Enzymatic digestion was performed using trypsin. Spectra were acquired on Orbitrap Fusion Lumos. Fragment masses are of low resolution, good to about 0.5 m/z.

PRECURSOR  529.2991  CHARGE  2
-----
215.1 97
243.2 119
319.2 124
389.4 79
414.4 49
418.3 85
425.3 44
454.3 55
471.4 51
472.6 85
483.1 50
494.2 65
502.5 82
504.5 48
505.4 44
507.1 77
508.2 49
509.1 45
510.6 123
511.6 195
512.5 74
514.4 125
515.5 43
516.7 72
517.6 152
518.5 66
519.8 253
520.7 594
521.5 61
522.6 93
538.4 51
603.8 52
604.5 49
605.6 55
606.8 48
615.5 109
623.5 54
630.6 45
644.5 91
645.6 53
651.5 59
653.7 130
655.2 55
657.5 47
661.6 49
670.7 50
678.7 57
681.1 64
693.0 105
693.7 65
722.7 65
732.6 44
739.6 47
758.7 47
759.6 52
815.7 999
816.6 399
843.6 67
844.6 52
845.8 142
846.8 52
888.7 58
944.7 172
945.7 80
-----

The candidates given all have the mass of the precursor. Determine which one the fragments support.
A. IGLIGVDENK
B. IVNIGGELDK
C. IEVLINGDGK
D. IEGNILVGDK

It is D, IEGNILVGDK. Counting the matched b and y ions gives 6 for A, 4 for B, 6 for C and 10 for D.

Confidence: 0.99
Ions assigned: 815.7 y8; 520.7 parent-H2O(2+); 816.6 y8 isotope; 944.7 y9; 514.4 y5-NH3; 319.2 y3; 243.2 b2; 215.1 a2; 644.5 y6; 418.3 y4; 945.7 y9 isotope; 623.5 b6-NH3; 414.4 b4; 739.6 b7; 515.5 y5-NH3 isotope